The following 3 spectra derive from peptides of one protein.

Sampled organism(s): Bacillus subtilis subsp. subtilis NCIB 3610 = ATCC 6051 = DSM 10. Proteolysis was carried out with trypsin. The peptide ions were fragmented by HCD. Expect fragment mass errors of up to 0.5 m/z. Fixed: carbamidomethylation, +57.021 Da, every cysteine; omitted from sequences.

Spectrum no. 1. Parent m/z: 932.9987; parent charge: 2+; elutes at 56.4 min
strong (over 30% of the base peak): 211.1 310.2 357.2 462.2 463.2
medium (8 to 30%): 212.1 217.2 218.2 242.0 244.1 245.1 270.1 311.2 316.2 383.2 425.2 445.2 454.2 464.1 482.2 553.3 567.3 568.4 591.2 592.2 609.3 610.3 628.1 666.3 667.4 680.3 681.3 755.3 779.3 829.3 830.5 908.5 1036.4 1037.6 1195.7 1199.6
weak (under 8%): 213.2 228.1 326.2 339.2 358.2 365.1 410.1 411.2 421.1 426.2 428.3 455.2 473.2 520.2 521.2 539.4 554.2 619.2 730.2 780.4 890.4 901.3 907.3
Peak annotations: y2+ 218.2; b3+ 242.0; b4-H2O+ 339.2; b4+ 357.2; b4+ 13C 358.2; y3+ 365.1; y4-NH3+ 445.2; b5+ 454.2; b5+ 13C 455.2; y4+ 462.2; a6+ 539.4; b6+ 567.3; b6+ 13C 568.4; y5-H2O+ 591.2; y5+ 609.3; b7+ 666.3; y6+ 680.3; y13++ 755.3; y7+ 779.3; y7+ 13C 780.4; b8+ 829.3; y8-NH3+ 890.4; y8+ 907.3; y9+ 1036.4; y10+ 1199.6
Best match: LAGDPIVYEQVAFPFAK [very high, 99%]

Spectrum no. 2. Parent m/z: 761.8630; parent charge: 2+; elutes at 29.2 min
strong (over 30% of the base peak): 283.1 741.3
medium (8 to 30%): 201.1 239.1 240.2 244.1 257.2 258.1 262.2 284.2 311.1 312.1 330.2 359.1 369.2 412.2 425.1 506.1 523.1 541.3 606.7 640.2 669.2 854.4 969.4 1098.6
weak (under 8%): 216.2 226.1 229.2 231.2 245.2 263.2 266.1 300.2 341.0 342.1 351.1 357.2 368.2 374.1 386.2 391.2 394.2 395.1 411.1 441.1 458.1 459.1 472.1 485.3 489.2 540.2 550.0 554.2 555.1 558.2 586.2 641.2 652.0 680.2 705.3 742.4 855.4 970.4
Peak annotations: y2-H2O+ 266.1; a2+ 283.1; b2+ 311.1; y3-H2O+ 394.2; y3-NH3+ 395.1; y3+ 412.2; b3+ 425.1; y8++ 485.3; y4-H2O+ 523.1; y4+ 541.3; b4+ 554.2; y10++ 606.7; y5+ 640.2; b5+ 669.2; y6+ 741.3; y6+ 13C 742.4; y7+ 854.4; y8+ 969.4; y8+ 13C 970.4; y9+ 1098.6
Best match: YFNEDITVEQKH [very high, 99%]

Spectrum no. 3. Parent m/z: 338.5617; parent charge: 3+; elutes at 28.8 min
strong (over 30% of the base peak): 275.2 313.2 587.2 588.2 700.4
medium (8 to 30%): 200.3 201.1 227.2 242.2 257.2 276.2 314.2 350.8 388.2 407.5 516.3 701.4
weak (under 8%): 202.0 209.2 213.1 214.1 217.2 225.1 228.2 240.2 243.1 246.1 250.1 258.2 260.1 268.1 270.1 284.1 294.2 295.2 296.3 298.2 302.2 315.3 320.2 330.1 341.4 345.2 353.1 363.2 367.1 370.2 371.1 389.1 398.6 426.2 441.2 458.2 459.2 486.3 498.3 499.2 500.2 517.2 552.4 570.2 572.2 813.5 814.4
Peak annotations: b2+ 201.1; y2-H2O+ 257.2; y2+ 275.2; y5++ 294.2; y6++ 350.8; y3+ 388.2; y3+ 13C 389.1; y7++ 407.5; b5+ 498.3; y4+ 516.3; y4+ 13C 517.2; y5+ 587.2; y5+ 13C 588.2; y6+ 700.4; y6+ 13C 701.4; y7+ 813.5
Best match: TVLIAQIKK [very high, 99%]

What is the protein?
Probable amino-acid-binding protein YxeM (yxeM, P54952).

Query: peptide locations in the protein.
TVLIAQIKK (191-199), LAGDPIVYEQVAFPFAK (206-222), YFNEDITVEQKH (253-264).

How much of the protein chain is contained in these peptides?
38 of the 264 residues, or 14%.